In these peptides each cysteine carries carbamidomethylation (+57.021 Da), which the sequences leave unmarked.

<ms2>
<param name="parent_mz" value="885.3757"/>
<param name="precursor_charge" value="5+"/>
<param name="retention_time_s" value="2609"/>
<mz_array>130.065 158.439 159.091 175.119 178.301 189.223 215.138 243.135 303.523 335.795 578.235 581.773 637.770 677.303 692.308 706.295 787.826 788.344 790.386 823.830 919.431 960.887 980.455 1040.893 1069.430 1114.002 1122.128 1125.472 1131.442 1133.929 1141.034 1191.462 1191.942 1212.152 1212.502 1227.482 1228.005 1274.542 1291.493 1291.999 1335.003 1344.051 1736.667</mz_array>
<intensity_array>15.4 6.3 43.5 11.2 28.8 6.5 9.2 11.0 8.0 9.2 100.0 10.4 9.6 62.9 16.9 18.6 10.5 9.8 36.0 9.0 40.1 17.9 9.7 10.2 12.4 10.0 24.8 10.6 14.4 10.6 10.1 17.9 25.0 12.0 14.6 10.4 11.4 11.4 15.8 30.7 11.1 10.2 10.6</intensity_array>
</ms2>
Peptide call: FRQHMENEMAHYACDCWDAESKTSYGWIEIVGCADR
Match probability: 0.90
Chemical formula: C188H272N54O61S5
Calculated mass: 4421.8446 Da
Precursor mass error: -0.6 ppm
Matched intensity: 61%
Bond coverage: 14 of 35
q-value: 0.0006
Protein: Glycine--tRNA ligase (GARS1, P41250)
Observed mass: 4421.842 Da
Residues the ladder does not order: F1-A10, A13-D15, A19-E20, K22-I28, G32-D35
Peak identities: 175.119 -> y1; 578.235 -> y5; 677.303 -> y6; 790.386 -> y7; 919.431 -> y8; 1274.542 -> b10; 637.770 -> b10(2+); 706.295 -> b11(2+); 787.826 -> b12(2+); 960.887 -> b15(2+); 1040.893 -> b16(2+); 1133.929 -> b17(2+); 1191.462 -> b18(2+); 1291.493 -> b20(2+); 1335.003 -> b21(2+); 215.138 -> internal IE-28; 243.135 -> internal IE; 159.091 -> W immonium; 1291.999 -> b20(2+)+i

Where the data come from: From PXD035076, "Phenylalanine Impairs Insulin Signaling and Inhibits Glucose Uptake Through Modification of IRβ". Sampled organism(s): Homo sapiens. Recorded for this sample: strain: HepG2; material: cells; genotype: ectopic expression of FLAG-tagged insulin receptor; extract: anti-FLAG immunoprecipitate of insulin receptor, on-bead trypsin digest. Protein cleavage by trypsin. Spectra were acquired by HCD fragmentation; the instrument was Orbitrap Fusion Lumos.